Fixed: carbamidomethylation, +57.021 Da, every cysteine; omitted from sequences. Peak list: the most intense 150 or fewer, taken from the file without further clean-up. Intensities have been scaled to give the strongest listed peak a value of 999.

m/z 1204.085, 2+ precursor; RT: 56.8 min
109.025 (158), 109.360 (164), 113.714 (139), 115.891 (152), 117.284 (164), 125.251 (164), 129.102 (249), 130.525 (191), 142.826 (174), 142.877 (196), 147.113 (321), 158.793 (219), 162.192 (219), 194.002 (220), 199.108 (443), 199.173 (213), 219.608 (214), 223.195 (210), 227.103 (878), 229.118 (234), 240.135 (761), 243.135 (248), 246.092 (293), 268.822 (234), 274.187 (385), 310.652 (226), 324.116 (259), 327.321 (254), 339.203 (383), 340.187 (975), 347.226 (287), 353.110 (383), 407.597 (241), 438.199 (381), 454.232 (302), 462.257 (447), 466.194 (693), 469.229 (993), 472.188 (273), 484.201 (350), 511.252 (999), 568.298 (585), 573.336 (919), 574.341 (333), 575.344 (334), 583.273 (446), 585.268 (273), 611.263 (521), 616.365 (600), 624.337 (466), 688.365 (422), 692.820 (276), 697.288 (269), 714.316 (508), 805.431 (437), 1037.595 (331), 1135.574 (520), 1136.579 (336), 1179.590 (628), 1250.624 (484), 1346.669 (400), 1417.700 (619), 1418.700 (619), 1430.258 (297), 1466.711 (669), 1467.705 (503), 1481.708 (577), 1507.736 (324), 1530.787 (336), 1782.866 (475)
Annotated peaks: 147.113 -> y1, 347.226 -> y3, 462.257 -> y4, 575.344 -> y5, 805.431 -> y7, 1179.590 -> y11, 1250.624 -> y12, 1481.708 -> y14, 246.092 -> b2, 472.188 -> b4, 585.268 -> b5, 714.316 -> b6, 129.102 -> y1-H2O, 1346.669 -> y13-CH4SO, 1417.700 -> y14-CH4SO, 1530.787 -> y15-CH4SO, 697.288 -> b6-NH3, 1418.700 -> y14-CH4SO iso1
Interpretation: MNPELEVLACAGM[+15.9949]GLTELDLSK (99%)
Explained intensity: 26%; Cleavages seen: 12 of 21; Precursor neutral mass: 2406.155 Da

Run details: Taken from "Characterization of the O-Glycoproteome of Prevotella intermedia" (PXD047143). Source organism: Prevotella intermedia ATCC 25611 = DSM 20706. Conditions of this sample: strain: ATCC 25611. Proteins were proteolysed with trypsin. MS instrument: Orbitrap Fusion Lumos.